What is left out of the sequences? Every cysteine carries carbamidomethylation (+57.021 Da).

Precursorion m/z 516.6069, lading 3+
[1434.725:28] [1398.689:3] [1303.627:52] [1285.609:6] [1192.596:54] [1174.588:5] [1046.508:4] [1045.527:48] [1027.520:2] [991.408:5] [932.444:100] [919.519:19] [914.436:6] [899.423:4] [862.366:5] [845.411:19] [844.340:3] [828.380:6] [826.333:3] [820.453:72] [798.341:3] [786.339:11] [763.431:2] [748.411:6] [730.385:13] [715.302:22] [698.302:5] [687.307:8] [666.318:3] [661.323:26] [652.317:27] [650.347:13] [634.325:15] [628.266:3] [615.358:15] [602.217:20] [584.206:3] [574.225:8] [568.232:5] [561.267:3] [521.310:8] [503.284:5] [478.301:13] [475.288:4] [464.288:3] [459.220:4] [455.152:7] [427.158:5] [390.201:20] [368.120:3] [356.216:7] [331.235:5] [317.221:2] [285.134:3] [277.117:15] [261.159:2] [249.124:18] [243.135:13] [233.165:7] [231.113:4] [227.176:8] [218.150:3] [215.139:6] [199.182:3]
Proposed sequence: ILEFISDDHFLAK - secure, 99%
Mods: none
Molecular formula: C73H110N16O21
Calculated monoisotopic mass: 1546.8031 Da
Mass error: -2.8 ppm
Cleavages seen: 11 of 12
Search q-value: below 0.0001
Protein: GreA/GreB family elongation factor (Amuc_0531, B2UNZ9)
Observed mass: 1546.799 Da
Residues the ladder does not order: A12-K13
Peak labels:
- 199.182: a2
- 215.139: internal LE-CO
- 218.150: y2
- 227.176: b2
- 233.165: internal FI-CO
- 243.135: internal LE
- 249.124: internal EF-CO
- 261.159: internal FI
- 277.117: internal EF
- 285.134: internal HF
- 331.235: y3
- 356.216: b3
- 368.120: internal DDH
- 390.201: internal LEF
- 455.152: internal SDDH
- 475.288: a4
- 478.301: y4
- 503.284: b4
- 615.358: y5
- 652.317: y11-H2O++
- 661.323: y11++
- 730.385: y6
- 828.380: y7-NH3
- 845.411: y7
- 914.436: y8-H2O
- 932.444: y8
- 1027.520: y9-H2O
- 1045.527: y9
- 1174.588: y10-H2O
- 1192.596: y10
- 1303.627: y11-H2O
- 1434.725: y12
Looks chimeric with: IVGLEGFGIK (2+, m/z 516.81): y4 464.288, y5 521.310, y6 650.347, y7 763.431, y8 820.453, y9 919.519

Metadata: Species: Akkermansia muciniphila ATCC BAA-835. The protease here was trypsin. These spectra were measured on timsTOF Pro.